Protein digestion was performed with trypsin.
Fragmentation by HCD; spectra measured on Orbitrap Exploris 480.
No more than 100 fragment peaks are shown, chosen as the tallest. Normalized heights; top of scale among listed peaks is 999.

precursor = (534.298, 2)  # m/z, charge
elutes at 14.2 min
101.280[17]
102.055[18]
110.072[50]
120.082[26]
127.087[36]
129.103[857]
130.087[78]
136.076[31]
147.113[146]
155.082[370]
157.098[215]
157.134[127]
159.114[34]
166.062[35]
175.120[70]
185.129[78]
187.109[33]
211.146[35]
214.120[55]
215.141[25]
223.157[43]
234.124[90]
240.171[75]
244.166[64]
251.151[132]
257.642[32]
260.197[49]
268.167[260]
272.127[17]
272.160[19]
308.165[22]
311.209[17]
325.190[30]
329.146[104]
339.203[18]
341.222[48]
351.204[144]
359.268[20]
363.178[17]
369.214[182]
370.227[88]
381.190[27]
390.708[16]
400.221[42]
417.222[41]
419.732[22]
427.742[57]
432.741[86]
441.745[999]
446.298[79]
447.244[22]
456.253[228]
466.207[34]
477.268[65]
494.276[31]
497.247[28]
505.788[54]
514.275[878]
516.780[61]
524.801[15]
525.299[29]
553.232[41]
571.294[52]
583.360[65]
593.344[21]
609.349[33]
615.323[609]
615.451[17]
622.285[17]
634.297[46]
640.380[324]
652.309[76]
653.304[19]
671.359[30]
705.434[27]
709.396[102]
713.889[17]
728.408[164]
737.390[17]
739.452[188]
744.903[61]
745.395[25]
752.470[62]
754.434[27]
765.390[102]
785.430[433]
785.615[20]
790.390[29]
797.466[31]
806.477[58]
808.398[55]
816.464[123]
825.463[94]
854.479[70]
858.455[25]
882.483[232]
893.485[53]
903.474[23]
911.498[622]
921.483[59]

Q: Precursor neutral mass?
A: The calculation (m/z − 1.00728) × 2 returns 1066.581 Da.

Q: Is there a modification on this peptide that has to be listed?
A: None.

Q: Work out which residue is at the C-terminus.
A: Lysine [K].

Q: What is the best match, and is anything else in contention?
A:
* GVGDVGHSVLK (confidence 99%)

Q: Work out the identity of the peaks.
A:
| m/z | ion |
|---|---|
| 110.072 | Imm-H |
| 129.103 | a2 |
| 130.087 | y1-NH3 |
| 147.113 | y1 |
| 157.098 | b2 |
| 214.120 | b3 |
| 260.197 | y2 |
| 272.127 | int(VGD) |
| 329.146 | b4 |
| 359.268 | y3 |
| 370.227 | y7++ |
| 381.190 | int(VGHS) |
| 427.742 | y8++ |
| 446.298 | y4 |
| 447.244 | y9-H2O++ |
| 456.253 | y9++ |
| 505.788 | y10++ |
| 583.360 | y5 |
| 640.380 | y6 |
| 739.452 | y7 |
| 790.390 | b9-H2O |
| 808.398 | b9 |
| 854.479 | y8 |
| 893.485 | y9-H2O |
| 903.474 | b10-H2O |
| 911.498 | y9 |
| 921.483 | b10 |
Probable second peptide in the scan: LAPGITPGNAR, 2+, precursor 533.81. Ions: y1 175.120, b2 185.129, b4 339.203, y4 417.222, y5 514.275, y6 615.323, y7 728.408, y8 785.430, y9 882.483